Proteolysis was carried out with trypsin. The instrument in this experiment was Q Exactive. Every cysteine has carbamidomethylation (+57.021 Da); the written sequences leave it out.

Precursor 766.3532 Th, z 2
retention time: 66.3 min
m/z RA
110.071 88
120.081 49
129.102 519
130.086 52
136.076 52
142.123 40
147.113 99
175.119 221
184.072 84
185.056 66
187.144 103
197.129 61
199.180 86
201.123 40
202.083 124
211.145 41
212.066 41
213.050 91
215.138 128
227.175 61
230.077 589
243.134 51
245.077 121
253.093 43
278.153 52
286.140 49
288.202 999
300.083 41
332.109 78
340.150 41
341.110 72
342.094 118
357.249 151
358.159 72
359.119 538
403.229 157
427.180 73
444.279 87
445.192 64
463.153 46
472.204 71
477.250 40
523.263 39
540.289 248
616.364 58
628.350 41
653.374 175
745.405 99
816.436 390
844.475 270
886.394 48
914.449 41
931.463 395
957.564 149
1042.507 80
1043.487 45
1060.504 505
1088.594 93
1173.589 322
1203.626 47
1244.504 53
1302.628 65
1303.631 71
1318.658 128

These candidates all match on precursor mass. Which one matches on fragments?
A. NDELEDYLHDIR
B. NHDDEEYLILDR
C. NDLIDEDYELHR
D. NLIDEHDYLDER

A

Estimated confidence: confident, 99%
Fragment ions: y2 = 288.202, b2 = 230.077, b3 = 359.119, y8 = 1060.504, y7 = 931.463, y6 = 816.436, y9 = 1173.589, y4 = 540.289, y1 = 175.119, y5 = 653.374, y3 = 403.229, a2 = 202.083, int DE = 245.077, b3-NH3 = 342.094, b2-NH3 = 213.050, imm H = 110.071, int DEL = 358.159, b3-H2O = 341.110, b4 = 472.204, y10 M+1 = 1303.631, y10 = 1302.628, b10 = 1244.504, imm Y = 136.076, int EL = 243.134, y8-NH3 = 1043.487, int HD = 253.093, int DEL-H2O = 340.150, b2-H2O = 212.066, y4-NH3 = 523.263
Likely interfering peptide: LTDDMIVETASPLK, 2+, precursor 766.90. Ions: y1 = 147.113, b2 = 215.138, y3 = 357.249, y4 = 444.279, b4 = 445.192, y6 = 616.364, y7 = 745.405, y8 = 844.475, y9 = 957.564, y10 = 1088.594, y11 = 1203.626, y12 = 1318.658